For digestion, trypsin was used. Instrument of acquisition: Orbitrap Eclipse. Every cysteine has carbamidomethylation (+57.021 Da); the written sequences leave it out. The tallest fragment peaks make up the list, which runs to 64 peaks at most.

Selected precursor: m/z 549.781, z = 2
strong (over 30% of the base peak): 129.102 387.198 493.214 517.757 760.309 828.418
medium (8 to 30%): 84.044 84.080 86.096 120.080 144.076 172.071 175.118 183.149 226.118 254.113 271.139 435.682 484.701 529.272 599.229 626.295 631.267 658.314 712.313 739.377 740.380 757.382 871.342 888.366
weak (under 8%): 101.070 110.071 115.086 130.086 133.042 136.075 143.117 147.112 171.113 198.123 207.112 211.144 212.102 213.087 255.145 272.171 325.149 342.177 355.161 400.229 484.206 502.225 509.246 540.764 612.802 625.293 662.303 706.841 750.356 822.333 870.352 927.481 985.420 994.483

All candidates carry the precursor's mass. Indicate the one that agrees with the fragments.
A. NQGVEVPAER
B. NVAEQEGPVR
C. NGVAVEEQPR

Option: C; peptide: NGVAVEEQPR. Count of matched b and y ions: 1 for A, 1 for B and 11 for C.

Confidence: very high, 99%
Labelled peaks:
84.044 → E-H2O immonium
101.070 → Q immonium
144.076 → a2
172.071 → b2
175.118 → y1
254.113 → b3-NH3
255.145 → y2-NH3
271.139 → b3
272.171 → y2
325.149 → b4-NH3
342.177 → b4
355.161 → internal EQP
400.229 → y3
484.206 → internal EEQP
529.272 → y4
658.314 → y5
739.377 → y6-H2O
757.382 → y6
828.418 → y7
927.481 → y8